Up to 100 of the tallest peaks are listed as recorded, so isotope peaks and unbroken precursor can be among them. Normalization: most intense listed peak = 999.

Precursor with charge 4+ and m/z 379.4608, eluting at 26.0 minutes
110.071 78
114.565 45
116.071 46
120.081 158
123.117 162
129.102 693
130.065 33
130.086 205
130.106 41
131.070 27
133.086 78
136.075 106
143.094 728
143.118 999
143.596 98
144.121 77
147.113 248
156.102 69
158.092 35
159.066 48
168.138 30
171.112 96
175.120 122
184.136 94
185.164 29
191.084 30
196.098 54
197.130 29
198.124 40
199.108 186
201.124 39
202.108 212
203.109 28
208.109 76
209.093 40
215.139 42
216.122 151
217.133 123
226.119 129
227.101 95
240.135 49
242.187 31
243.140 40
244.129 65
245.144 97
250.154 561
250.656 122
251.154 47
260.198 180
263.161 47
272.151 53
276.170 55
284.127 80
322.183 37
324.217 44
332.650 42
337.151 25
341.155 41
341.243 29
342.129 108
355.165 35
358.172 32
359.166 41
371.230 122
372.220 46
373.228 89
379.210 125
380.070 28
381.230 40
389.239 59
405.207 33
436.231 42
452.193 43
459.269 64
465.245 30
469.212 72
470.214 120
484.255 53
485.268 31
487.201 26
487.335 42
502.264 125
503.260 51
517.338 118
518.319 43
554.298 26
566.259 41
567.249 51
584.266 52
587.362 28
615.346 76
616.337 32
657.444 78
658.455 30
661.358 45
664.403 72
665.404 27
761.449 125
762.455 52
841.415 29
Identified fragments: y1 +K (147.113); y2 +L (260.198); y3 +E (389.239); y4 +K (517.338); y5 +F (664.403); y6 +P (761.449); y6++ (381.230); b2 +GI (171.112); y1-H2O (129.102); y1-NH3 (130.086); y2-H2O (242.187); y3-H2O (371.230); y3-NH3 (372.220); b3-H2O (250.154); a2 (143.118); PED internal (342.129); DKN internal (358.172); PFKE internal (502.264); PEDKN internal (584.266); PFKEL internal (615.346); F immonium (120.081); y1-H2O M+1 (130.106); a2 M+1 (144.121); y5 M+1 (665.404); y6 M+1 (762.455)
Candidate peptides: {"GIPEDKNPFKELK": "99%"}
Mods: none | Molecular formula: C69H111N17O21 | Error: +0.0 ppm | Backbone bonds with an ion: 7 of 12 | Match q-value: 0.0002 | Protein: Guanine nucleotide-binding protein G(T) subunit gamma-T1 (Gngt1, Q61012) | Residues: 56-68

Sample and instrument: The sample comes from Mus musculus. Experimental condition: strain: C57BL/6J; material: retina; extract: global proteome (no glycan enrichment). Digestion was done with trypsin. MS/MS on LTQ Orbitrap Velos, fragmentation by HCD.